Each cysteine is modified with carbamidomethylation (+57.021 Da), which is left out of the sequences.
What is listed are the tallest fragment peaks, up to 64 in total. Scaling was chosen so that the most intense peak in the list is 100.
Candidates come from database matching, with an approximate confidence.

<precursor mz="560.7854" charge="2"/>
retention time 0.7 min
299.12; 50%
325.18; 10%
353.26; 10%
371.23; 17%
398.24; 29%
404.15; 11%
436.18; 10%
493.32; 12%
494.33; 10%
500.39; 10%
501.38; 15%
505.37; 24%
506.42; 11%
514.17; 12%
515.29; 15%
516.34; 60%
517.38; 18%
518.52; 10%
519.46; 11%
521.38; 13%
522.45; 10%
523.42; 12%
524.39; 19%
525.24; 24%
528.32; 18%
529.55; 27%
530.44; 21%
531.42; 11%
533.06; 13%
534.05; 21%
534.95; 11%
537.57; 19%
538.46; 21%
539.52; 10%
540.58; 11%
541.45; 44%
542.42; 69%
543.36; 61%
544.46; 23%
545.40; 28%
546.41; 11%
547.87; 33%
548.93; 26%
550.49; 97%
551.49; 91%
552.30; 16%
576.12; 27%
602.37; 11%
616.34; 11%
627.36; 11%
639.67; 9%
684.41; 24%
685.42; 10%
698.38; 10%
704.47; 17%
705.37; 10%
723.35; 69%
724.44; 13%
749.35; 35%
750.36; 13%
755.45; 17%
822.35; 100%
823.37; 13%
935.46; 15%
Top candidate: NAIVFATNDR
Chance of being right: 99%
Modified residues: none
Elemental formula: C48H77N15O16
Calculated mass: 1119.5673 Da
Mass error: -9.8 ppm
Intensity explained: 28%
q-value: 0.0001
Matched peaks:
y7 822.35
y6 723.35
b3 299.12
b4 398.24
b5 545.40
y5 576.12
y4 505.37
b5-NH3 528.32
y8 935.46
y6 isotope 724.44
y7 isotope 823.37
b5 isotope 546.41
y4 isotope 506.42
y3 404.15
b6 616.34

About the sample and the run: The proteins underwent trypsin digestion. MS instrument: LTQ Orbitrap Velos. Expect fragment mass errors of up to 0.5 m/z.